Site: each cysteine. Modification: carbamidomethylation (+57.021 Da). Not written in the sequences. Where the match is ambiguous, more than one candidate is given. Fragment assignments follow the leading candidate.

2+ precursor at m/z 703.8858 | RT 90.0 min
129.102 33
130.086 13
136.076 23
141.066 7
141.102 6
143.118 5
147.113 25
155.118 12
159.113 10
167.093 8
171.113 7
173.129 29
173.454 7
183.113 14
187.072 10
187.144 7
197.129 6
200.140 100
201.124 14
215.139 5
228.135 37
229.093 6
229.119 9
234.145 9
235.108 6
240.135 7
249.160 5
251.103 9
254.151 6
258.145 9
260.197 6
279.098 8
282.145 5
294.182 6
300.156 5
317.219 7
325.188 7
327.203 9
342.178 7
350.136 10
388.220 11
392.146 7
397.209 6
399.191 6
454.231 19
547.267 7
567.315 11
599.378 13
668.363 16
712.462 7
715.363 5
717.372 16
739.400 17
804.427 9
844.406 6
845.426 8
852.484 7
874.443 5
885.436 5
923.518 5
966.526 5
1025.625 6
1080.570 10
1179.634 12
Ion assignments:
m/z 147.113: y1 +K
m/z 234.145: y2 +S
m/z 397.209: y3 +Y
m/z 454.231: y4 +G
m/z 567.315: y5 +L
m/z 852.484: y8 +LAT
m/z 966.526: y9 +N
m/z 1080.570: y10 +N
m/z 1179.634: y11 +V
m/z 228.135: b2 +NI
m/z 327.203: b3 +V
m/z 129.102: y1-H2O
m/z 130.086: y1-NH3
m/z 200.140: a2
m/z 143.118: internal LG-CO
m/z 171.113: internal LG
m/z 187.144: internal TL-CO
m/z 197.129: internal TL-H2O
m/z 215.139: internal TL
m/z 229.093: internal NN
m/z 251.103: internal YS
m/z 342.178: internal NNL
m/z 136.076: imm Y
Best match: NIVNNLATLGYSK
Confidence: confident, 99%
Other candidates: n/a
Theoretical neutral mass: 1405.7565 Da
Mass error: +0.4 ppm
Matched intensity: 50%
Bond coverage: 9 of 12
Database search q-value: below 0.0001
Protein match: Ribosomal RNA small subunit methyltransferase A (ksgA, D5RFY6)
Species: Fusobacterium nucleatum
Order not fixed by the main ion series: N1-I2, L6-T8

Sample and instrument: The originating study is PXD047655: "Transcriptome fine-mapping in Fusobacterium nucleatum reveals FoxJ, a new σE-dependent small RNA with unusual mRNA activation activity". Sample from Fusobacterium nucleatum subsp. nucleatum ATCC 23726. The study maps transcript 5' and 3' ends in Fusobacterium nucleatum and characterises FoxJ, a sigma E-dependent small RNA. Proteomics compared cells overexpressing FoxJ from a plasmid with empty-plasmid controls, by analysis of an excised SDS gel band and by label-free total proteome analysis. Recorded for this sample: strain: ATCC 23726; material: cells; genome: NZ_CP028109.1. Digested with trypsin. Run on Orbitrap Fusion, fragmented with HCD.